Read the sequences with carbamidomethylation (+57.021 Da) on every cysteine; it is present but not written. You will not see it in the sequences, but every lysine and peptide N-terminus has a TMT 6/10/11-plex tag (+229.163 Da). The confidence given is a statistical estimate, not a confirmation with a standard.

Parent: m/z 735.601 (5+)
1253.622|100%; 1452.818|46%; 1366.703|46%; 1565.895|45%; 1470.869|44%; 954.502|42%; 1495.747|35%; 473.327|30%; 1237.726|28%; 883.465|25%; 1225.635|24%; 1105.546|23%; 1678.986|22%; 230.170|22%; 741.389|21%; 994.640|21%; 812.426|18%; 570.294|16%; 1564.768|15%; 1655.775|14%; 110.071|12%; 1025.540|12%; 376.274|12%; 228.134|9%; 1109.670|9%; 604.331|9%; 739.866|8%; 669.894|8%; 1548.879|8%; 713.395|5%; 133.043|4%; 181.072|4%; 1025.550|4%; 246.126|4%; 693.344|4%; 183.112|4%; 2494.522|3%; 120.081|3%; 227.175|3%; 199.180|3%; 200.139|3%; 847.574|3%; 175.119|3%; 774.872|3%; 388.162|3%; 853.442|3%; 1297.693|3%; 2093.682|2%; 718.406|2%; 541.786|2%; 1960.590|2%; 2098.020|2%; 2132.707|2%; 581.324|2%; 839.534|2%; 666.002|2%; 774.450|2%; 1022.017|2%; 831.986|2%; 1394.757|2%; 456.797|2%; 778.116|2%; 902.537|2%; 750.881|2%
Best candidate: TCLHAAAAGGNLECLNLLLNTGADFNKK
Conf.: 99%
Chemical formula: C151[13C]12H268N41[15N]3O47S2 | Calculated mass: 3672.9689 Da | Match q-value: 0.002 | Protein: Serine/threonine-protein phosphatase 6 regulatory ankyrin repeat subunit A (ANKRD28, O15084) | Organism: Homo sapiens | Neutral mass: 3672.969 Da
Peaks accounted for:
1253.622 → b11+
1452.818 → y9+
1366.703 → b12+
1565.895 → y10+
954.502 → b7+
1495.747 → b13+
1237.726 → y7+
883.465 → b6+
1225.635 → a11+
1678.986 → y11+
230.170 → cleaved tag
741.389 → b4+
994.640 → y4+
812.426 → b5+
570.294 → b10++
1655.775 → b14+
110.071 → imm H
1025.540 → b8+
376.274 → y1+
228.134 → int(NL)
1109.670 → y5+
604.331 → b3+
739.866 → b13-NH3++
669.894 → y8++
1548.879 → y10-NH3+
713.395 → a4+
133.043 → imm C(cam)
120.081 → imm F
227.175 → int(LL)
199.180 → int(LL-CO)
200.139 → int(NL-CO)
847.574 → y3+
388.162 → int(CLN)
541.786 → b9++
774.450 → y10-H2O++

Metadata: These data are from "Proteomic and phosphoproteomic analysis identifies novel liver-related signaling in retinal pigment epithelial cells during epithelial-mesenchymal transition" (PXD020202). Organism: Homo sapiens. The sample: strain: hiPSC-derived retinal pigment epithelium (from IMR-90 fibroblast iPSCs); material: cells. Protein cleavage by trypsin. Instrument | Q Exactive. Fragment m/z values are singly charged equivalents where a charge could be assigned, and as recorded otherwise.